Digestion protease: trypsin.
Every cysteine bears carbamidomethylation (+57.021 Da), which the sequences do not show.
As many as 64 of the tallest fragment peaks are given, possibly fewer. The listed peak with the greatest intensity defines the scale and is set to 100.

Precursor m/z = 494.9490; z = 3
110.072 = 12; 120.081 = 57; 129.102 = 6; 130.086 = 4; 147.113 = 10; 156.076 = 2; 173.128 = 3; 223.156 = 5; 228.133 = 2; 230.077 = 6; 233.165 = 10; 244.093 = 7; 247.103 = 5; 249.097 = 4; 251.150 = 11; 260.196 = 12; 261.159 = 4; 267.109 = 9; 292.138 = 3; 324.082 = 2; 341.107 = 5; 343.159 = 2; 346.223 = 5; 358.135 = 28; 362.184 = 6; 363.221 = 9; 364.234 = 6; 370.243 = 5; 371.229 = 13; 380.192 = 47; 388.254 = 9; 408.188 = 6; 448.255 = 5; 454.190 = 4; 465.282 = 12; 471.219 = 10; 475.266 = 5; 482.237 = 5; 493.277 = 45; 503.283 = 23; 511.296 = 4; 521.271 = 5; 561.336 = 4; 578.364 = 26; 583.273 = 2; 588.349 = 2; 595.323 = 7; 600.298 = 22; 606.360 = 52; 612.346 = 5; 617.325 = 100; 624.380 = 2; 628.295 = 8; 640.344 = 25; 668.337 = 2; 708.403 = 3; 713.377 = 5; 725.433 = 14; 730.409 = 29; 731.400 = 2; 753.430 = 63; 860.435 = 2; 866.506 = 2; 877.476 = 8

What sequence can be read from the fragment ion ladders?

The neutral mass is 1481.825 Da for the 3+ precursor at m/z 494.9490.

The y ladder begins at 19.018 (water plus a proton) and is read from the C-terminus:
y1 147.113: +128.095 = K
y2 260.196: +113.083 = L/I
y3 388.254: +128.058 = Q
y4 503.283: +115.029 = D
y5 617.325: +114.042 = N
y6 730.409: +113.084 = L/I
y7 877.476: +147.067 = F
Mass difference, last y ion to MH+: 605.36 = a gap of unknown composition

b fragments, read from the N-terminus, starting with one proton (1.007):
b(n) 380.192: +379.185 = a gap of unknown composition
b(n) 493.277: +113.085 = L/I
b(n) 606.360: +113.083 = L/I
b(n) 753.430: +147.070 = F
b(n) 866.506: +113.076 = L/I

Partial sequence: <gap 379.185>LLFLNDQLK. Read L as L or I.

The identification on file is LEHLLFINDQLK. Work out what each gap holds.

Gap 379.185 -> LEH (379.186)
Whole peptide: calculated 1481.824 Da, measured 1481.825.

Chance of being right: 99%
Peak assignments: y1 = 147.113; y2 = 260.196; y3 = 388.254; y4 = 503.283; y5 = 617.325; y6 = 730.409; y7 = 877.476; b3 = 380.192; b4 = 493.277; b5 = 606.360; b6 = 753.430; b7 = 866.506; y1-H2O = 129.102; y1-NH3 = 130.086; y3-H2O = 370.243; y3-NH3 = 371.229; y5-NH3 = 600.298; y6-NH3 = 713.377; y10-NH3(2+) = 612.346; b3-H2O = 362.184; b4-H2O = 475.266; b5-H2O = 588.349; a4 = 465.282; a5 = 578.364; a6 = 725.433; internal HL-CO = 223.156; internal IN = 228.133; internal ND = 230.077; internal LF-CO = 233.165; internal DQ = 244.093; internal EH-H2O = 249.097; internal HL = 251.150; internal LF = 261.159; internal EH = 267.109; internal IND = 343.159; internal NDQ = 358.135; internal HLL = 364.234; internal INDQ = 471.219; immonium H = 110.072; immonium F = 120.081